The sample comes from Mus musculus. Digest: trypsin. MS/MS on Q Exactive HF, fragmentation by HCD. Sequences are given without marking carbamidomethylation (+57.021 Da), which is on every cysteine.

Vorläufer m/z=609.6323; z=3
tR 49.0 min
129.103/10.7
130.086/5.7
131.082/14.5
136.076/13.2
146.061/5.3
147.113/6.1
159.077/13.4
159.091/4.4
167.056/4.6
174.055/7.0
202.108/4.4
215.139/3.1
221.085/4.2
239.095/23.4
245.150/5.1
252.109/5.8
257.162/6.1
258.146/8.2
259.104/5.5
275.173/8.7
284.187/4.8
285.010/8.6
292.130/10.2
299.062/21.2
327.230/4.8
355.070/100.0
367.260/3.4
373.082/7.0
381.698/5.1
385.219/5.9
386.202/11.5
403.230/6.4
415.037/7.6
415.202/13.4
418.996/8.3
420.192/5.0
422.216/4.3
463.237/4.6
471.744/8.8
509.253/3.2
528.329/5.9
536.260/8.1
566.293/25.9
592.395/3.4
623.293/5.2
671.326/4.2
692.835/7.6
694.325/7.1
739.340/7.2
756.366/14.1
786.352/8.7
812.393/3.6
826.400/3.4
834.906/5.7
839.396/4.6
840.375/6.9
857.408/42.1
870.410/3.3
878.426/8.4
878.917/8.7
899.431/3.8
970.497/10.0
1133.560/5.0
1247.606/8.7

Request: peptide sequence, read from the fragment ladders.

For the precursor at m/z 609.6323 in charge state 3+, the neutral mass is 1825.875 Da.

From the C-terminus, the y series, with water plus one proton (19.018) as its origin:
y1 147.113: +128.095 = K
y2 275.173: +128.060 = Q
y3 403.230: +128.057 = Q
y4 566.293: +163.063 = Y
y5 756.366: +190.073 = W(+3.99)
y6 857.408: +101.042 = T
y7 970.497: +113.089 = L/I
y8 1133.560: +163.063 = Y
y9 1247.606: +114.046 = N
Beyond the last y ion, up to the whole peptide (MH+): 579.28 = a stretch that the mass alone does not identify

b series, N-terminal residue first, counted from a proton (1.007):
b2 159.077: +158.070 = tentatively A + S, or G + T, order unknown
b? 694.325: +535.248 = a stretch that the mass alone does not identify

b 159.077 plus y 1247.606 differs from the neutral mass plus two protons by 421.21 = a stretch that the mass alone does not identify

Together the steps give (158.070 Da)(421.21 Da)NYLTW(+3.99)YQQK, with each open stretch written as its mass. L stands for leucine or isoleucine, which have the same mass.

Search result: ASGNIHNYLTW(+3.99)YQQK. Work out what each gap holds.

AS accounts for the 158.070 gap (calc. 158.069).
GNIH accounts for the 421.21 gap (calc. 421.207).
The whole peptide comes to 1825.875 Da, against 1825.875 measured.

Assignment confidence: very likely
Peak annotations:
* 147.11 = y1
* 275.17 = y2
* 403.23 = y3
* 566.29 = y4
* 756.37 = y5
* 857.41 = y6
* 970.50 = y7
* 1133.56 = y8
* 1247.61 = y9
* 692.84 = y10++
* 834.91 = y13++
* 878.43 = y14++
* 159.08 = b2
* 694.33 = b7
* 536.26 = b10++
* 129.10 = y1-H2O
* 130.09 = y1-NH3
* 257.16 = y2-H2O
* 258.15 = y2-NH3
* 385.22 = y3-H2O
* 386.20 = y3-NH3
* 739.34 = y5-NH3
* 826.40 = y13-NH3++
* 420.19 = b8-H2O++
* 131.08 = a2
* 215.14 = int LT
* 252.11 = int HN
* 259.10 = int SGN
* 292.13 = int TW(+3.99)
* 422.22 = int GNIH
* 136.08 = imm Y
* 159.09 = imm W